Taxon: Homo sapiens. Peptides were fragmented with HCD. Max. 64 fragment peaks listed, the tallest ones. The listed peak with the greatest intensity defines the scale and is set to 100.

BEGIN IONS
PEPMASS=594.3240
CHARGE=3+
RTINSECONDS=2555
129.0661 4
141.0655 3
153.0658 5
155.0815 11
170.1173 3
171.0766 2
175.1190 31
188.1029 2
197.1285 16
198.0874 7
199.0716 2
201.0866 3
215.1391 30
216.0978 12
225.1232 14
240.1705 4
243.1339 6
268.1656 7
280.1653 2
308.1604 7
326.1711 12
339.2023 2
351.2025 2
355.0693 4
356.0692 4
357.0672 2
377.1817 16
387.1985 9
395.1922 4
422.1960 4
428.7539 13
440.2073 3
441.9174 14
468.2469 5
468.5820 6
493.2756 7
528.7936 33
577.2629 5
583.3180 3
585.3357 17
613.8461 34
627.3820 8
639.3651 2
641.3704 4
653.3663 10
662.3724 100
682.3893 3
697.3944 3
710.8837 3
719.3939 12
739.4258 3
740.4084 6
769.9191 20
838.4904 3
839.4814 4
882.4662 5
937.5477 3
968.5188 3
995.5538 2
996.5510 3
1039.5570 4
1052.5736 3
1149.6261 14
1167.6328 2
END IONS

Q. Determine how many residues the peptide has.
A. Length: 16 residues.

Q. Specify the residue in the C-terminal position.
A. Arginine [R].

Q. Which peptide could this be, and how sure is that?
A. ELTNPGIAEVTIRPDR (prob. 99%)

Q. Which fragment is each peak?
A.
* 155.08 = PG internal
* 175.12 = y1
* 188.10 = TN-CO internal
* 198.09 = TN-H2O internal
* 201.09 = AE internal
* 215.14 = a2
* 216.10 = TN internal
* 225.12 = b2-H2O
* 243.13 = b2
* 268.17 = PGI internal
* 326.17 = b3-H2O
* 339.20 = PGIA internal
* 387.20 = y3
* 428.75 = y7^2+
* 468.25 = PGIAE internal
* 493.28 = y8^2+
* 528.79 = y9^2+
* 585.34 = y10^2+
* 613.85 = y11^2+
* 653.37 = y12-H2O^2+
* 662.37 = y12^2+
* 710.88 = y13-NH3^2+
* 719.39 = y13^2+
* 739.43 = y6-H2O
* 740.41 = y6-NH3
* 769.92 = y14^2+
* 838.49 = y7-H2O
* 839.48 = y7-NH3
* 968.52 = y8-NH3
* 1039.56 = y9-NH3